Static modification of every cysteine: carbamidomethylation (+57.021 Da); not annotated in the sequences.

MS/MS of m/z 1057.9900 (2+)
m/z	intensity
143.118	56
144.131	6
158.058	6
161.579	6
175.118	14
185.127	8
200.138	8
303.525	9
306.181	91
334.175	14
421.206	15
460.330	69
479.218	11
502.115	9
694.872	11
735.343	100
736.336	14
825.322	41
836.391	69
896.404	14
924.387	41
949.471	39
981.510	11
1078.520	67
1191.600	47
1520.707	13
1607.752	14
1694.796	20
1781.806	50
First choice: GLYSSSDDVIELTPSNFN(deam)R 60%; or GLYSSSDDVIELTPSN(deam)FNR 30%
Positional isomers that this scan does not fully resolve.
Fragment assignments (first sequence):
- a2, 143.118
- y1, 175.118
- a3, 306.181
- b3, 334.175
- b4, 421.206
- y6, 735.343
- b8, 825.322
- y7, 836.391
- b9, 924.387
- y8, 949.471
- y9, 1078.520
- y10, 1191.600
- y13, 1520.707
- y14, 1607.752
- y15, 1694.796
- y16, 1781.806

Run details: Species: Homo sapiens. The study develops improved snoRNA-based (47snoMEN) vectors for gene knock-down and protein replacement in human cells. SILAC proteomics compared the steady-state proteome of a stable U2OS GFP-SMN1 protein replacement line made with the 47snoMEN vector against the parental U2OS line, in three independent experiments with peptide fractionation. Sample details: strain: U2OS; material: whole cell lysate; method: SILAC (light vs heavy arginine), Q Exactive Top10 DDA. The spectra were recorded with HCD fragmentation.